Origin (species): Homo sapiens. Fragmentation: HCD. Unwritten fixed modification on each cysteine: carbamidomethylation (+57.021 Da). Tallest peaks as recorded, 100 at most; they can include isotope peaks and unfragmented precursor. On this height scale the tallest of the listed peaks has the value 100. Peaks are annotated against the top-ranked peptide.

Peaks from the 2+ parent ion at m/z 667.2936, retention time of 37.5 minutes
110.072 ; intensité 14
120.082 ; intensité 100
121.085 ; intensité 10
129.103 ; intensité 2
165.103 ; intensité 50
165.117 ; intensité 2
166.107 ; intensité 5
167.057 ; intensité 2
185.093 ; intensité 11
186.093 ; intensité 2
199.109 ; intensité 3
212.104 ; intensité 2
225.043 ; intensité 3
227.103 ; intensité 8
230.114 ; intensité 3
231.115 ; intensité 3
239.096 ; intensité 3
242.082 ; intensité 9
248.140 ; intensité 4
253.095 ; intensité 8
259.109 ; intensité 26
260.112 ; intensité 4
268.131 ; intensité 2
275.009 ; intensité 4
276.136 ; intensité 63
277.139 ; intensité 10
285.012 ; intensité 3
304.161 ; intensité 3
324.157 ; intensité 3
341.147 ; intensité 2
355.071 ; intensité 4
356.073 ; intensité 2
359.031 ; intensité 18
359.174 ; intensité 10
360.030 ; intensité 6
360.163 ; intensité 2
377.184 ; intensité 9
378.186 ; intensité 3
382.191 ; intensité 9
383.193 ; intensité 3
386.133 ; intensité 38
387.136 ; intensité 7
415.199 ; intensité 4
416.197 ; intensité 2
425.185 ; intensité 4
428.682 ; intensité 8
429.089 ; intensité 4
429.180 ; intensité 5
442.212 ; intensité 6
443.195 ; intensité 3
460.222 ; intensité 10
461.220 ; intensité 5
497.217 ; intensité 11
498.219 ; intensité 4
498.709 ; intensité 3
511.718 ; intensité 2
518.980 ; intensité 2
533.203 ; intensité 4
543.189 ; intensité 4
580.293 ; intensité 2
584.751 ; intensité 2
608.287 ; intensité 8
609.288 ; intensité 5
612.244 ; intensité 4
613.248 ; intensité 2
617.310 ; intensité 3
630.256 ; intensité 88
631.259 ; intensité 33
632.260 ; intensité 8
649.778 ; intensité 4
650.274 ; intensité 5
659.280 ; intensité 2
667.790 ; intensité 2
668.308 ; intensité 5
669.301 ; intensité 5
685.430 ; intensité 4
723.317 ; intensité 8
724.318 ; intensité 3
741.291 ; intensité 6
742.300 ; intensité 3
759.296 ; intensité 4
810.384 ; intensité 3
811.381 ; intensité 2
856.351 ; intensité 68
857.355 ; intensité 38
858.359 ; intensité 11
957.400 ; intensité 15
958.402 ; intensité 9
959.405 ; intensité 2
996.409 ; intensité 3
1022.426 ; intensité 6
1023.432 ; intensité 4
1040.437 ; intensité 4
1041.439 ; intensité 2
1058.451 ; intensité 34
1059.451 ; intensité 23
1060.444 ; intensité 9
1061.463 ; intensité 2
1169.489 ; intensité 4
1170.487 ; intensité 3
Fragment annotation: 386.13 = y_3 | 533.20 = y_4 | 630.26 = y_5 | 759.30 = y_6 | 856.35 = y_7 | 428.68 = y_7(2+) | 957.40 = y_8 | 1058.45 = y_9 | 276.14 = b_2 | 377.18 = b_3 | 612.24 = y_5-H2O | 741.29 = y_6-H2O | 1040.44 = y_9-H2O | 1169.49 = y_10-NH3 | 584.75 = y_10-H2O(2+) | 259.11 = b_2-NH3 | 359.17 = b_3-H2O | 460.22 = b_4-H2O | 248.14 = a_2 | 199.11 = int TP | 212.10 = int QT-H2O | 227.10 = int PE | 230.11 = int QT | 253.10 = int HD | 324.16 = int PEP | 382.19 = int PFH | 497.22 = int PFHD | 608.29 = int PEPFH | 723.32 = int PEPFHD | 110.07 = imm H | 120.08 = imm F | 121.09 = imm F+i | 260.11 = b_2-NH3+i | 277.14 = b_2+i | 378.19 = b_3+i | 383.19 = int PFH+i | 387.14 = y_3+i | 429.18 = y_7(2+)+i | 498.22 = int PFHD+i | 609.29 = int PEPFH+i | 613.25 = y_5-H2O+i | 631.26 = y_5+i | 632.26 = y_5+2i | 724.32 = int PEPFHD+i | 742.30 = y_6-H2O+i | 857.36 = y_7+i | 858.36 = y_7+2i | 958.40 = y_8+i | 959.41 = y_8+2i | 1041.44 = y_9-H2O+i | 1059.45 = y_9+i | 1170.49 = y_10-NH3+i
Hits:
- FQTTPEPFHDD: near certain, 99%
Mods: none
Molecular formula: C60H80N14O21
Calculated mass: 1332.5622 Da
Backbone bonds with an ion: 7 of 10
Species: Homo sapiens
Measured neutral mass: 1332.573 Da
Order not shown by the fragments: F1-Q2, H9-D11